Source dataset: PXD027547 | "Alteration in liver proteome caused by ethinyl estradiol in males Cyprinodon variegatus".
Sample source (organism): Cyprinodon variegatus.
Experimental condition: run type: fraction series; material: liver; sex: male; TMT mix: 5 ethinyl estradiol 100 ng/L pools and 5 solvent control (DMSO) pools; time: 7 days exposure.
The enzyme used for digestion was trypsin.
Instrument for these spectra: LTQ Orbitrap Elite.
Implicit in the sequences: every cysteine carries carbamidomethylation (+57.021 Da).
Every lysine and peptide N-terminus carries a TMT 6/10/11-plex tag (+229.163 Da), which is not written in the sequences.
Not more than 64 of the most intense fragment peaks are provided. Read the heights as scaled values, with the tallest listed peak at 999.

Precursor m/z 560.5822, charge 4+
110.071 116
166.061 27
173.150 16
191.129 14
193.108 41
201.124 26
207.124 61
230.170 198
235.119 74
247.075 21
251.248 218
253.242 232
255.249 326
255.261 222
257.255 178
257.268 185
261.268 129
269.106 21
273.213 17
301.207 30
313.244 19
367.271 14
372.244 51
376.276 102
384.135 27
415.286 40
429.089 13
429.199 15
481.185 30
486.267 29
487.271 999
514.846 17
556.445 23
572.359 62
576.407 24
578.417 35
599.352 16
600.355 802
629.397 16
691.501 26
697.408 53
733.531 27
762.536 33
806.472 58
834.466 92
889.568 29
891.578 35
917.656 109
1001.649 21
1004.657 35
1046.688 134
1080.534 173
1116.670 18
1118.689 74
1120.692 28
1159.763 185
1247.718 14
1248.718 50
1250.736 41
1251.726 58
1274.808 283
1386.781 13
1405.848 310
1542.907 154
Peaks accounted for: {"376.276": "y1", "733.531": "y2", "367.271": "y2++", "917.656": "y4", "1046.688": "y5", "1274.808": "y7", "1405.848": "y8", "1542.907": "y9", "301.207": "b1", "372.244": "b2", "487.271": "b3", "600.355": "b4", "697.408": "b5", "834.466": "b6", "1080.534": "b8", "514.846": "y5-H2O++", "629.397": "y7-NH3++", "273.213": "a1", "572.359": "a4", "806.472": "a6", "207.124": "internal-PH-CO", "235.119": "internal-PH", "247.075": "internal-MD", "269.106": "internal-HM", "384.135": "internal-HMD", "429.199": "internal-DIEA", "481.185": "internal-PHMD", "110.071": "immonium H", "230.170": "whole tag"}
Putative peptide: AADLPHMDIEALKK
P(correct): 99%
Formula: C92[13C]12H174N21[15N]3O27S
Calculated monoisotopic mass: 2238.3015 Da
Mass error: -0.8 ppm
Intensity explained: 62%
Bond coverage: 12 of 13
Taxon: Cyprinodon variegatus